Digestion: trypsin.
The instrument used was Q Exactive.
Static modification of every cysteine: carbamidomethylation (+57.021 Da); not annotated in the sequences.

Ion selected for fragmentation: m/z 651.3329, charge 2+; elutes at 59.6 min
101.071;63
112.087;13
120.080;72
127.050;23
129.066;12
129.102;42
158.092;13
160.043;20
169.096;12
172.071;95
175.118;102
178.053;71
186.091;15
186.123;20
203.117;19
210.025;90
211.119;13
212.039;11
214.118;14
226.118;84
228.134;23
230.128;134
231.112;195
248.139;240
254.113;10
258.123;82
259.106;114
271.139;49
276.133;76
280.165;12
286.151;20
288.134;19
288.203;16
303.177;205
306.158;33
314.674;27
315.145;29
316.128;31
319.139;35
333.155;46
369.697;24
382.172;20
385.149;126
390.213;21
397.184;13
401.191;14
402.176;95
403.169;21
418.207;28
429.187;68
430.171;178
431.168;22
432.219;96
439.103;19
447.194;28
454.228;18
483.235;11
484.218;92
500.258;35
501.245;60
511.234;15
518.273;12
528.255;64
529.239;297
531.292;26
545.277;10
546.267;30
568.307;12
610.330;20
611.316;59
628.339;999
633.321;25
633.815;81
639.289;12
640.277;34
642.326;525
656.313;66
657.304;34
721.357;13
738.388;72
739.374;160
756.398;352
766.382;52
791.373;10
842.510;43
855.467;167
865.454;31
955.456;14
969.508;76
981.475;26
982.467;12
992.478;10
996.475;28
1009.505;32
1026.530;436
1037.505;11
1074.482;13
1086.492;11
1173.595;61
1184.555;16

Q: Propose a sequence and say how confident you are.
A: {"QFGNVQPVEQR": "99%"}

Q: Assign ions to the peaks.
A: 175.12 y1+ +R, 303.18 y2+ +Q, 432.22 y3+ +E, 531.29 y4+ +V, 628.34 y5+ +P, 314.67 y5++, 756.40 y6+ +Q, 855.47 y7+ +V, 969.51 y8+ +N, 1026.53 y9+ +G, 1173.60 y10+ +F, 276.13 b2+ +QF, 333.16 b3+ +G, 447.19 b4+ +N, 546.27 b5+ +V, 158.09 y1-NH3+, 286.15 y2-NH3+, 610.33 y5-H2O+, 611.32 y5-NH3+, 306.16 y5-NH3++, 738.39 y6-H2O+, 739.37 y6-NH3+, 369.70 y6-H2O++, 1009.51 y9-NH3+, 258.12 b2-H2O+, 259.11 b2-NH3+, 315.15 b3-H2O+, 316.13 b3-NH3+, 429.19 b4-H2O+, 430.17 b4-NH3+, 528.26 b5-H2O+, 529.24 b5-NH3+, 656.31 b6-H2O+, 981.48 b9-H2O+, 982.47 b9-NH3+, 101.07 a1+, 248.14 a2+, 518.27 a5+, 642.33 precursor-H2O++, 172.07 internal-GN, 186.12 internal-NV-CO, 214.12 internal-NV, 226.12 internal-QP, 228.13 internal-VQ, 271.14 internal-GNV, 319.14 internal-FGN, 418.21 internal-FGNV, 454.23 internal-QPVE, 112.09 imm R-NH3, 120.08 imm F

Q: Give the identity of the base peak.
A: At m/z 628.339: y5+, corresponding to the last 5 residues (PVEQR), charge 1+.

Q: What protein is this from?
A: Uncharacterized protein (CG12608, C5I7E2), residues 317 to 327; the same sequence is also encoded elsewhere (other genes: 1).

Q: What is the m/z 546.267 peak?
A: The ion observed at m/z 546.267 is b5+. It represents the first 5 residues (QFGNV), charge 1+.